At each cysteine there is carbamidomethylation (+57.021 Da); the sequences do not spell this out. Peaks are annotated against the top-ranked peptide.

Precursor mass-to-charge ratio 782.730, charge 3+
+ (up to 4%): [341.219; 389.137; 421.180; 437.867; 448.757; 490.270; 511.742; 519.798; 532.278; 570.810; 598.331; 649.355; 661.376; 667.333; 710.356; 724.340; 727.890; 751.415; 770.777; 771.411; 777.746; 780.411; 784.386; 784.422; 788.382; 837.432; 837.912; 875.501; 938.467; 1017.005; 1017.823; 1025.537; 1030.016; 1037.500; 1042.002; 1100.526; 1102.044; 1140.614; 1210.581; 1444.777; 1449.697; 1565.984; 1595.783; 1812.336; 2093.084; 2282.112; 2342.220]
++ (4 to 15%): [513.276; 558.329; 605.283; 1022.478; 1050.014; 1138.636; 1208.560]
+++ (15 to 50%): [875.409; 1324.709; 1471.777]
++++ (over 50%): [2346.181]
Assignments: 558.329: y5+ | 788.382: y7+ | 875.409: y8+ | 1022.478: y9+ | 511.742: y9++ | 1208.560: y10+ | 1030.016: y17++ | 448.757: b7++ | 1025.537: b8+ | 513.276: b8++ | 1138.636: b9+ | 1324.709: b10+ | 1471.777: b11+ | 837.432: b13++ | 1050.014: b17++ | 1100.526: b18++ | 727.890: b11-NH3++ | 2346.181: parent+
Putative peptide: MRPPLSK(+86.04)ELWFSDDPNVTK (prob. 0.90)
Elemental formula: C106H164N26O32S
Explained intensity: 75%
Cleavages seen: 11 of 18
Precursor neutral mass: 2345.168 Da
Peptide ends: one end was not made by the enzyme

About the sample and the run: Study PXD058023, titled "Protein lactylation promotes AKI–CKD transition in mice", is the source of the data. The specimen is from Mus musculus. Recorded for this sample: material: kidney. enzyme=trypsin. Note that the instrument was timsTOF Pro. The software merged each recognised isotope cluster into one peak at charge 1.